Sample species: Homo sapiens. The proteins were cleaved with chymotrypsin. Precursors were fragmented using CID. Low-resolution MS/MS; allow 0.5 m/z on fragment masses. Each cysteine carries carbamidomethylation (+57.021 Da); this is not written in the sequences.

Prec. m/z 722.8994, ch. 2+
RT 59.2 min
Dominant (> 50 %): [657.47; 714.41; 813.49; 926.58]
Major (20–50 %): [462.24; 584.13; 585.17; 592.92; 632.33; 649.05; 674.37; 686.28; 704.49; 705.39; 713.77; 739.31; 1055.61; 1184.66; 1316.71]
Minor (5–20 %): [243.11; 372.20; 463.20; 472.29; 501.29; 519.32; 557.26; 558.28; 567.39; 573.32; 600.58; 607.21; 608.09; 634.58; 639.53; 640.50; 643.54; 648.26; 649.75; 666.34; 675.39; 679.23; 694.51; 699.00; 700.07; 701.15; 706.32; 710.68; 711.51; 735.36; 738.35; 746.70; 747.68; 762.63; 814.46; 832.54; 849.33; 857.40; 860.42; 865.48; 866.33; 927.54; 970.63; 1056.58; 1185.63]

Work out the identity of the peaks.
b2 at 243.11 | y3-H2O at 372.20 | b4 at 472.29 | y4 at 519.32 | b5-H2O at 567.39 | b10(2+) or y10-H2O(2+) at 592.92 | y5 at 632.33 | b11(2+) at 657.47 | precursor-H2O(2+) at 713.77 | b7 at 813.49 | b7+i at 814.46 | y7 at 860.42 | b8 at 926.58 | b8+i at 927.54 | b9 at 1055.61 | b9+i at 1056.58 | b10 at 1184.66 | y11 at 1316.71

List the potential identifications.
1. KNTKIEVLEEEL, 99%

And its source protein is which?
Desmoplakin (DSP, P15924), residues 1030 to 1041.

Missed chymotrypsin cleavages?
Yes, 1: after L8.

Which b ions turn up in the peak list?
b2, b4, b7, b8, b9, b10 and b11.